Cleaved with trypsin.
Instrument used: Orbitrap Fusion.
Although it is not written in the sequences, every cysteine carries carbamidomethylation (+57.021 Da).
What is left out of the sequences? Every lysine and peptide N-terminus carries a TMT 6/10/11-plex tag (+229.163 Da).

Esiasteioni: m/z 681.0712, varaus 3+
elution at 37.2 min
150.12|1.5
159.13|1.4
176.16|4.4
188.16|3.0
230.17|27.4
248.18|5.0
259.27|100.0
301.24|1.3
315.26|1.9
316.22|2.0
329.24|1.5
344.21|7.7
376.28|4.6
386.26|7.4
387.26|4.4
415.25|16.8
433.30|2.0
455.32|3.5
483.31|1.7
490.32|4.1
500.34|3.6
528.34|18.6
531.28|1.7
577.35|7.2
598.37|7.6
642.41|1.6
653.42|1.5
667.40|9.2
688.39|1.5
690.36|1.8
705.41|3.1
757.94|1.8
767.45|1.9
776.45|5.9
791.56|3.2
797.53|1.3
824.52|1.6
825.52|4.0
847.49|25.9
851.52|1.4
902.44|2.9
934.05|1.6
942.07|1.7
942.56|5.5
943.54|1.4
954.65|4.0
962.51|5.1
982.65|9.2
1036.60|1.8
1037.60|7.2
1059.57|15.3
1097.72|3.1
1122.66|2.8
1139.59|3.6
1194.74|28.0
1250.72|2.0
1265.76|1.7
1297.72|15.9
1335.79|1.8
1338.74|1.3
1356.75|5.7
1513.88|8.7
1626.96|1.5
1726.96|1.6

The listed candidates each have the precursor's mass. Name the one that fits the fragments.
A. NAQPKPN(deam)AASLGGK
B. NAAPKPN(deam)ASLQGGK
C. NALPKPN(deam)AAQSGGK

Answer: C, NALPKPN(deam)AAQSGGK. Looking at matched b and y ions, we get 7 for A, 7 for B and 17 for C.

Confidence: 99%
Explained peaks: 1194.74 -> b7, 230.17 -> intact tag, 847.49 -> y7, 528.34 -> b3, 415.25 -> b2, 1059.57 -> y9, 982.65 -> b5, 667.40 -> internal PKPN(deam), 1513.88 -> y11, 344.21 -> b1, 577.35 -> y4, 776.45 -> y6, 962.51 -> y8, 376.28 -> y1, 387.26 -> a2, 490.32 -> y3, 954.65 -> a5, 500.34 -> a3, 455.32 -> internal PK, 705.41 -> y5, 316.22 -> a1, 433.30 -> y2, 767.45 -> b11-H2O(2+), 1265.76 -> b8, 483.31 -> b5-NH3(2+), 688.39 -> y5-NH3, 1626.96 -> y12